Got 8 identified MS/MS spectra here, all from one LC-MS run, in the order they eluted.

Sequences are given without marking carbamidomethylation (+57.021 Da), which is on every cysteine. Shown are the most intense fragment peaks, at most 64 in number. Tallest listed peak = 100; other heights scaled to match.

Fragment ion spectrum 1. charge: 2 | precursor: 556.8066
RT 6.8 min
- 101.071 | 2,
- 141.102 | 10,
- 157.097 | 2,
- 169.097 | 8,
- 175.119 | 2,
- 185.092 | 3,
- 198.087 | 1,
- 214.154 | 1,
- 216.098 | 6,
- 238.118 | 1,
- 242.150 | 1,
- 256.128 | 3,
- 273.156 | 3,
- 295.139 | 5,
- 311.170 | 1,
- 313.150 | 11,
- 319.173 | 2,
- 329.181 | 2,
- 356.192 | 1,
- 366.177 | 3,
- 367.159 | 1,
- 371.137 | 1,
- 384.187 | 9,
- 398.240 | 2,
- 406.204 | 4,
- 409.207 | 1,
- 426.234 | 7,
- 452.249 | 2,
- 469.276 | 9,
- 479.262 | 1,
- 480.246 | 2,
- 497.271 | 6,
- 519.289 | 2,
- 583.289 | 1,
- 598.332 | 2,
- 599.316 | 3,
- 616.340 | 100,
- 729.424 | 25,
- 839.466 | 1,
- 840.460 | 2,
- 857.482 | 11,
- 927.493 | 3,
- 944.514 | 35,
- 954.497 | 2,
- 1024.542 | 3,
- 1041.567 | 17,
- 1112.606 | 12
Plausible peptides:
1. APSQLPLSGSR (almost certain)
Elemental formula: C47H81N15O16 | Intensity explained: 96%
Ions assigned: Q immonium = 101.071, a2 = 141.102, int PS-CO = 157.097, b2 = 169.097, y1 = 175.119, int PS = 185.092, int SQ-H2O = 198.087, int QL-CO = 214.154, int SQ = 216.098, b3-H2O = 238.118, int QL = 242.150, b3 = 256.128, int PSQ-H2O = 295.139, int SQL-H2O = 311.170, int PSQ = 313.150, y3 = 319.173, int SQL = 329.181, a4 = 356.192, b4-H2O = 366.177, b4-NH3 = 367.159, b4 = 384.187, y4 = 406.204, int PSQL = 426.234, a5 = 469.276, b5-H2O = 479.262, b5-NH3 = 480.246, b5 = 497.271, y5 = 519.289, y6-H2O = 598.332, y6-NH3 = 599.316, y6 = 616.340, y7 = 729.424, y8-H2O = 839.466, y8-NH3 = 840.460, y8 = 857.482, y9-NH3 = 927.493, y9 = 944.514, y10-NH3 = 1024.542, y10 = 1041.567, parent = 1112.606

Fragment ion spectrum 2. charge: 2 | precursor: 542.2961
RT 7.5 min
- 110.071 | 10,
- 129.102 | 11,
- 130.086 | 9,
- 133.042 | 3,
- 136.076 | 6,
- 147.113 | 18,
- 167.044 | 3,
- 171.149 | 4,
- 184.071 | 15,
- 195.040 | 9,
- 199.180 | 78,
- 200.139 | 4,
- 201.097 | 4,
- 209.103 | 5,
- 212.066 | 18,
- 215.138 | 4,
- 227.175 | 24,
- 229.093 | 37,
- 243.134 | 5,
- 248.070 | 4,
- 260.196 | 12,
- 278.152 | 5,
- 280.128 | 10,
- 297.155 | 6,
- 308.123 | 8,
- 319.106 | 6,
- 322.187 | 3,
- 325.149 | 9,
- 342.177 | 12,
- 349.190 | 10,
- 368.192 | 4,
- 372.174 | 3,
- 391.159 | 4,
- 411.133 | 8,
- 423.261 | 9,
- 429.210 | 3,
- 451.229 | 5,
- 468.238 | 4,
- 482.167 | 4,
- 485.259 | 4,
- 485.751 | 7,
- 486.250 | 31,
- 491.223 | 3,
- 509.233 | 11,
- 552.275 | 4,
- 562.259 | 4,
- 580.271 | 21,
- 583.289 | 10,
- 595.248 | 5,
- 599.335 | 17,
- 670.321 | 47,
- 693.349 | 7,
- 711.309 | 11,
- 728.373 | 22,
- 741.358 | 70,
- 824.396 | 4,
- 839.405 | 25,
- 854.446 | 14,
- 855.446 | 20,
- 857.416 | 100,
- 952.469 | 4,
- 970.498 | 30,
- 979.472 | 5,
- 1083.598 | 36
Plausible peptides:
1. LLEEIHAMK (almost certain)
Elemental formula: C48H82N12O14S | Intensity explained: 49%
Ions assigned: H immonium = 110.071, y1-H2O = 129.102, y1-NH3 = 130.086, y1 = 147.113, a2 = 199.180, int HA = 209.103, int LE-CO = 215.138, b2 = 227.175, int LE = 243.134, y2 = 278.152, int IHA = 322.187, y3 = 349.190, int LEE = 372.174, y7(2+) = 429.210, int EIHA = 451.229, y4-H2O = 468.238, b4 = 485.259, y8(2+) = 485.751, y4 = 486.250, int EEIH = 509.233, y5 = 599.335, y6 = 728.373, y7-H2O = 839.405, y7 = 857.416, y8 = 970.498

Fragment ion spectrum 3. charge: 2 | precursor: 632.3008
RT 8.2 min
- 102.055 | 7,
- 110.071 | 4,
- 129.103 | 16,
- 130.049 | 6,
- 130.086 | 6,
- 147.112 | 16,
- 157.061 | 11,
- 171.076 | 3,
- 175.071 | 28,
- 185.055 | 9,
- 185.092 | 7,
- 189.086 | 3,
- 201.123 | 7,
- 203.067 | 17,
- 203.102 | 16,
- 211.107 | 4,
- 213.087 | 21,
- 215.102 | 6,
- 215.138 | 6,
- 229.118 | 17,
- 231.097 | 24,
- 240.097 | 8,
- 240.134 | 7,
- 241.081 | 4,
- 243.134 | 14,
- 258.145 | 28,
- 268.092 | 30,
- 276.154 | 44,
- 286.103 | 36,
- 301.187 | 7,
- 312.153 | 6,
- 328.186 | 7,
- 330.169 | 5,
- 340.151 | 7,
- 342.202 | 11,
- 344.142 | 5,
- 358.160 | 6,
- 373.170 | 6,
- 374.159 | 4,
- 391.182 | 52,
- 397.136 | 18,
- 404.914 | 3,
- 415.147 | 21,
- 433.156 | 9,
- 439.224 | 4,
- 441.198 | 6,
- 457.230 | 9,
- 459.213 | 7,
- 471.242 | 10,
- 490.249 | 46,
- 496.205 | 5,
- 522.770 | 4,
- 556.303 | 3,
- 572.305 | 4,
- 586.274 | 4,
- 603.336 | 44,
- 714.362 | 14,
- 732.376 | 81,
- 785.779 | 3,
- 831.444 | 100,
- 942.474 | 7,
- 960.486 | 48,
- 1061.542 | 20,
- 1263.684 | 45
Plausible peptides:
1. DSTEVEIVDEK (almost certain)
Elemental formula: C52H86N12O24 | Intensity explained: 81%
Ions assigned: E immonium = 102.055, y1-H2O = 129.103, y1-NH3 = 130.086, y1 = 147.112, int ST-H2O = 171.076, a2 = 175.071, b2-H2O = 185.055, int ST = 189.086, int EV-CO = 201.123, b2 = 203.067, int TE-CO = 203.102, int EV-H2O = 211.107, int TE-H2O = 213.087, int VD = 215.102, int EI-CO = 215.138, int EV = 229.118, int TE = 231.097, int EI = 243.134, y2-H2O = 258.145, y2 = 276.154, b3-H2O = 286.103, int IVD = 328.186, int EVE-H2O = 340.151, int VEI = 342.202, int VDE = 344.142, int EVE = 358.160, y3-H2O = 373.170, y3-NH3 = 374.159, y3 = 391.182, b4-H2O = 415.147, b4 = 433.156, int EIVD = 457.230, int EVEI = 471.242, y4 = 490.249, y5 = 603.336, y6-H2O = 714.362, y6 = 732.376, y7 = 831.444, y8-H2O = 942.474, y8 = 960.486, y9 = 1061.542

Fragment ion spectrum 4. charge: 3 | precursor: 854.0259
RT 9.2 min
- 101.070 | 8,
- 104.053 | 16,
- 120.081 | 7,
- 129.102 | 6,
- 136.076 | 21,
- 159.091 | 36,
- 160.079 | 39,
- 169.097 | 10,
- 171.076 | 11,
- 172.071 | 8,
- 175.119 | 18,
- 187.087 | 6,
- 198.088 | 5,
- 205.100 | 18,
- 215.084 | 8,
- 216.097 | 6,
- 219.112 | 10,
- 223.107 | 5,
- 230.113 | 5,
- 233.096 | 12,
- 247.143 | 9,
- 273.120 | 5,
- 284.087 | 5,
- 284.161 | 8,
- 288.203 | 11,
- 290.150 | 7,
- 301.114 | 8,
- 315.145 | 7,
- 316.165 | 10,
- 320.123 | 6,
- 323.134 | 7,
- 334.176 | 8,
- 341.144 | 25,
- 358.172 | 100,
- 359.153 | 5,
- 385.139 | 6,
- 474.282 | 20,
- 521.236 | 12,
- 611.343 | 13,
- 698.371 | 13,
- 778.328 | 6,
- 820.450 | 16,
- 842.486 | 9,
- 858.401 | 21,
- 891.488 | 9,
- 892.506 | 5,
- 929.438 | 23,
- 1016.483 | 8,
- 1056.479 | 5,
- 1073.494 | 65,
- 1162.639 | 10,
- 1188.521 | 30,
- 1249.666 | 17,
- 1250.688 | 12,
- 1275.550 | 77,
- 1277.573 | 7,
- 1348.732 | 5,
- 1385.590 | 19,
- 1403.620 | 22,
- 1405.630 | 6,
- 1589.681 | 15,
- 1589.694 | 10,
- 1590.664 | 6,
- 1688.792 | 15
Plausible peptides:
1. MTNGETSSYWQSDGSACSHWIR (almost certain)
Elemental formula: C107H154N32O38S2 | Intensity explained: 54%
Ions assigned: Q immonium = 101.070, M immonium = 104.053, Y immonium = 136.076, W immonium = 159.091, int NG = 172.071, y1 = 175.119, int TN-H2O = 198.088, a2 = 205.100, b2-H2O = 215.084, int TN = 216.097, b2 = 233.096, int TNG = 273.120, y2 = 288.203, int NGE = 301.114, int WQ = 315.145, y3 = 474.282, y4 = 611.343, y5 = 698.371, y6 = 858.401, y7 = 929.438, y8 = 1016.483, y9-NH3 = 1056.479, y9 = 1073.494, y10 = 1188.521, y11 = 1275.550, y12-H2O = 1385.590, y12 = 1403.620, y13 = 1589.694

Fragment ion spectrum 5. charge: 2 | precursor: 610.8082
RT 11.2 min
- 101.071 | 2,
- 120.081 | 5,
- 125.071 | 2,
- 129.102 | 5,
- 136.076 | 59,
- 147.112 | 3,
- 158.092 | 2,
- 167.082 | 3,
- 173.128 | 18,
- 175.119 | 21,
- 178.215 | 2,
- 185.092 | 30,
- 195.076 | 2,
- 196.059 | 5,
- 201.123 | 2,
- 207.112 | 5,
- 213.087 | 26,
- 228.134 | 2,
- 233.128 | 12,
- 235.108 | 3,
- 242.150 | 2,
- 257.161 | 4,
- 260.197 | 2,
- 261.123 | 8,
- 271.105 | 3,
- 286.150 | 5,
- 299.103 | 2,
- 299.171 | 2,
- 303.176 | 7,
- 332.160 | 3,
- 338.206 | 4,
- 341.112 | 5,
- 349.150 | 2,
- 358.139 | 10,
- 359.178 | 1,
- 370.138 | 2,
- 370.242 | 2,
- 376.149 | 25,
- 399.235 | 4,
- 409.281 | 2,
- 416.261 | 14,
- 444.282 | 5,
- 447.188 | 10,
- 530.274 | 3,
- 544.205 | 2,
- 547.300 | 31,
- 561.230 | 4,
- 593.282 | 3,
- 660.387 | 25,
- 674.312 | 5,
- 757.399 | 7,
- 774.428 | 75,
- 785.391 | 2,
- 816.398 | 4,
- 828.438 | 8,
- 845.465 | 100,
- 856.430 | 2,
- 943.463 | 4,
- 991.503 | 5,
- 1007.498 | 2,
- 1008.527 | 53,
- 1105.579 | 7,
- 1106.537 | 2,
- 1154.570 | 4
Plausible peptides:
1. DPYANLMLQR (almost certain)
Elemental formula: C53H85N15O16S | Intensity explained: 86%
Ions assigned: Q immonium = 101.071, Y immonium = 136.076, y1-NH3 = 158.092, y1 = 175.119, a2 = 185.092, b2-H2O = 195.076, int YA-CO = 207.112, b2 = 213.087, int NL = 228.134, int PY-CO = 233.128, int YA = 235.108, int LQ = 242.150, int PY = 261.123, y2-NH3 = 286.150, int ANL = 299.171, y2 = 303.176, int PYA = 332.160, int YAN = 349.150, b3-H2O = 358.139, b3 = 376.149, y3-NH3 = 399.235, y3 = 416.261, b4 = 447.188, y4-NH3 = 530.274, b5-NH3 = 544.205, y4 = 547.300, b5 = 561.230, y5 = 660.387, b6 = 674.312, y6-NH3 = 757.399, y6 = 774.428, y7-NH3 = 828.438, y7 = 845.465, y8-NH3 = 991.503, y8 = 1008.527, y9 = 1105.579

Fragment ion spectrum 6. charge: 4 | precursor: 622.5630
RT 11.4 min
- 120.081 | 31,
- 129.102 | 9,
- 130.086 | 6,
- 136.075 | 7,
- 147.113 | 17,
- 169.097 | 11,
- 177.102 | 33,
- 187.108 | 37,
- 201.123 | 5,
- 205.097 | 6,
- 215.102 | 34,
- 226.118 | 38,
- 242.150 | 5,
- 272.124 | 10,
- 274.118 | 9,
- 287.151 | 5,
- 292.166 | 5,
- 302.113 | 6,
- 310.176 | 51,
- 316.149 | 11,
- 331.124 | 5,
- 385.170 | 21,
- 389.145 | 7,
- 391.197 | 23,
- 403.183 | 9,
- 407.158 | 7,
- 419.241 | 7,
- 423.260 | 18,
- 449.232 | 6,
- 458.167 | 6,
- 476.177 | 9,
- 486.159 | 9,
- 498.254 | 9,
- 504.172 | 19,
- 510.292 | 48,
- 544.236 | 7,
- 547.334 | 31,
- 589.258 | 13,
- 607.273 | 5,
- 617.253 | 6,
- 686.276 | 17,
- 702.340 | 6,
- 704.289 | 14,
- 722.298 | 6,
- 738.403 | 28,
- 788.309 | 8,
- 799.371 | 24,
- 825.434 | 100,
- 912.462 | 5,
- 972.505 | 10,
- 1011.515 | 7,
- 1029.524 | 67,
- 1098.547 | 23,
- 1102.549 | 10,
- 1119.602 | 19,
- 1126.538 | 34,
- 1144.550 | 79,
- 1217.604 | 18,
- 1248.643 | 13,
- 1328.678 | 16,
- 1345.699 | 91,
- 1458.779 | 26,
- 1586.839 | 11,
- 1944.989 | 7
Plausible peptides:
1. NSENVDELQLPEGFRPDFRPK (almost certain)
Elemental formula: C109H167N31O36 | Intensity explained: 24%
Ions assigned: F immonium = 120.081, y1-H2O = 129.102, y1-NH3 = 130.086, y1 = 147.113, b3 = 331.124, b5 = 544.236, y4 = 547.334, b7 = 788.309, y16(2+) = 972.505, y9 = 1119.602, y10 = 1248.643, y11-NH3 = 1328.678, y11 = 1345.699, y12 = 1458.779, y13 = 1586.839

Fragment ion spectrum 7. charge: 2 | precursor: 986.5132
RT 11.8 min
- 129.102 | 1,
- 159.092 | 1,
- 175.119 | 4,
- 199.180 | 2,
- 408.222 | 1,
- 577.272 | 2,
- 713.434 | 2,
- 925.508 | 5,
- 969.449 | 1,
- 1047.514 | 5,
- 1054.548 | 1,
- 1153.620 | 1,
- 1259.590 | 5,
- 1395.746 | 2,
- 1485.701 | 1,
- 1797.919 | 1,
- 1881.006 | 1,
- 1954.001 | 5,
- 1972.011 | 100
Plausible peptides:
1. LISGVSRPDEVLECIER (highly likely)
Elemental formula: C83H142N24O29S | Intensity explained: 92%
Ions assigned: y1 = 175.119, a2 = 199.180, y4 = 577.272, b7 = 713.434, b9 = 925.508, y8 = 1047.514, b10 = 1054.548, b11 = 1153.620, y10 = 1259.590, b13 = 1395.746, y12-NH3 = 1485.701, b16 = 1797.919, parent = 1972.011

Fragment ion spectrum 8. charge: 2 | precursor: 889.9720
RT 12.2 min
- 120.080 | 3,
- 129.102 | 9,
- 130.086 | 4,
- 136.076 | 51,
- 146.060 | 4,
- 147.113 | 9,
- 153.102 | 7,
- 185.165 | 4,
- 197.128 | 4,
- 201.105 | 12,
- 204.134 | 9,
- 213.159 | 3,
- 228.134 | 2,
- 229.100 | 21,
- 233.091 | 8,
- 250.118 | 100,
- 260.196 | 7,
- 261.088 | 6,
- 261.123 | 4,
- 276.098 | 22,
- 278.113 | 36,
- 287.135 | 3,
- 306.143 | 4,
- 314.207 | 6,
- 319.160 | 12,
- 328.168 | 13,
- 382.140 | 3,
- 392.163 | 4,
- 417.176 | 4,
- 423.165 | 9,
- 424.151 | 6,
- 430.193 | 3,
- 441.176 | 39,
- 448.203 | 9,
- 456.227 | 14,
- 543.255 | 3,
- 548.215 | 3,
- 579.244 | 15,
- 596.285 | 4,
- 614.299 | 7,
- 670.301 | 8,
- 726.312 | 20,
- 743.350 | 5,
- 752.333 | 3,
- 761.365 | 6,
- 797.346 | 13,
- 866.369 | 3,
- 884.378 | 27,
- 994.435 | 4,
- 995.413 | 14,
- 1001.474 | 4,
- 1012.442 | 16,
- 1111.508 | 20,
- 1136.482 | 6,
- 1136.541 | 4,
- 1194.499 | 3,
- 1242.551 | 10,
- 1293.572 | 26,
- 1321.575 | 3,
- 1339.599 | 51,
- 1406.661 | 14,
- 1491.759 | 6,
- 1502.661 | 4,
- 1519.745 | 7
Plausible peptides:
1. VLEDMRQEYELIIK (highly likely)
Elemental formula: C79H131N19O25S | Intensity explained: 19%
Ions assigned: y1-H2O = 129.102, y1-NH3 = 130.086, Y immonium = 136.076, y1 = 147.113, a2 = 185.165, b2 = 213.159, y2 = 260.196, a3 = 314.207, b8 = 1001.474, b10 = 1293.572, b11 = 1406.661, a12 = 1491.759, b12 = 1519.745

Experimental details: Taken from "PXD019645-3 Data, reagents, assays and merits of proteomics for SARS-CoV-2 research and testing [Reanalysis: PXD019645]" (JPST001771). Conditions of this sample: material: cells. Digestion protease: trypsin. For these measurements the instrument was Orbitrap Fusion Lumos.